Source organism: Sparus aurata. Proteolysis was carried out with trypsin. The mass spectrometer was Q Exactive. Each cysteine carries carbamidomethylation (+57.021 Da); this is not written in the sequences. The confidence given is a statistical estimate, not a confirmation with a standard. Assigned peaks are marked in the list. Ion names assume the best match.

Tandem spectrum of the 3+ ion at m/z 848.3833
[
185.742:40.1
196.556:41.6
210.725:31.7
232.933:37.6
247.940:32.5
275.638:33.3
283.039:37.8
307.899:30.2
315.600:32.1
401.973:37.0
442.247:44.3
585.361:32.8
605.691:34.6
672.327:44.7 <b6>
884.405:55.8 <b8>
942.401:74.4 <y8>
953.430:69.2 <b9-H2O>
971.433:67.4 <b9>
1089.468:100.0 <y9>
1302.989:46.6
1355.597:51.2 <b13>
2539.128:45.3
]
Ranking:
  ELREGSPDSPATDVFSYSEEAEK [strong]
Monoisotopic mass: 2542.1347 Da | Precursor mass error: -2.6 ppm | Intensity explained: 45% | Stretches of unproven order: E1-S6, P7-D8, P10-D13, S16-K23